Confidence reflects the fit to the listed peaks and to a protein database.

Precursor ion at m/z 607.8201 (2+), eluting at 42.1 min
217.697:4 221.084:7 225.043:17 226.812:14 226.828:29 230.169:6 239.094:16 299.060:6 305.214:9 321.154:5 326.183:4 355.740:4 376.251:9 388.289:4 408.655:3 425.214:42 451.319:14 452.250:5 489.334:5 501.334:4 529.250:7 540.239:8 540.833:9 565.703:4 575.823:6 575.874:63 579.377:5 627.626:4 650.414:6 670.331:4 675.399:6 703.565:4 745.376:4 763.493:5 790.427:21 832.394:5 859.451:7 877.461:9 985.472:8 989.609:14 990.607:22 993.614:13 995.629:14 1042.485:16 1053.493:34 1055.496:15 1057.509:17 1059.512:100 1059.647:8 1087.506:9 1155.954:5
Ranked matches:
* [TMTpro]-ALGEDSYR [95%]
Modifications: a TMTpro tag on the N-terminus | Elemental formula: C46[13C]7H84N12[15N]2O18 | Theoretical neutral mass: 1213.6264 Da | Mass error: -0.6 ppm | Share of listed intensity explained: 18% | Bonds covered: 5 of 7 | Order not shown by the fragments: G3-E4, Y7-R8
Assignments:
- 305.214: whole tag
- 321.154: y(2)-NH3
- 376.251: b(1)
- 425.214: y(3)
- 489.334: b(2)
- 540.239: y(4)
- 675.399: b(4)
- 790.427: b(5)
- 859.451: b(6)-H2O
- 877.461: b(6)

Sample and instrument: Digest: trypsin. For these measurements the instrument was Orbitrap Fusion Lumos.